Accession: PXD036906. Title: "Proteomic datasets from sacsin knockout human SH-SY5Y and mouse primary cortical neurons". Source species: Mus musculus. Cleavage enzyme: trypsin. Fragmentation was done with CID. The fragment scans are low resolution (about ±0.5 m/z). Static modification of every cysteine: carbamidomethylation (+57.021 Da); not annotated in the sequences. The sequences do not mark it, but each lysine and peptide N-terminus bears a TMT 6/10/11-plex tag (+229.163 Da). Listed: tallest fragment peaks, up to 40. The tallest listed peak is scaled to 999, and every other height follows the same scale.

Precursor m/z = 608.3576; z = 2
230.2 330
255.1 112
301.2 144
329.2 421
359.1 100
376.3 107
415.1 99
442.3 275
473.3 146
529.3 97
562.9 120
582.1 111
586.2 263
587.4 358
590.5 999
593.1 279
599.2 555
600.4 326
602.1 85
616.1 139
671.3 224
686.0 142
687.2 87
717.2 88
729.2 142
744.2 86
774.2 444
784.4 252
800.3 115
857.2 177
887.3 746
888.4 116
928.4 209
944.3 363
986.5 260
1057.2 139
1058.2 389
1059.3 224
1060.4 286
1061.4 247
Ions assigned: 616.1 (y5), 717.2 (y6), 359.1 (y6++), 774.2 (y7), 887.3 (y8), 329.2 (b1), 442.3 (b2), 671.3 (b5), 784.4 (b6), 944.3 (b7), 255.1 (y2-NH3), 415.1 (y3-NH3), 301.2 (a1), 599.2 (parent-H2O++), 888.4 (y8 M+1)
Candidate peptides:
* VLGTALCPR	99%
Formula: C50[13C]4H95N14[15N]O14S; Theoretical neutral mass: 1214.7008 Da; Error: -0.1 ppm; Share of listed intensity explained: 42%; Backbone bonds with an ion: 7 of 8; Source protein: Dystrophia myotonica WD repeat-containing protein (Dmwd, Q08274); Protein positions: 569-577; Protein's organism: Mus musculus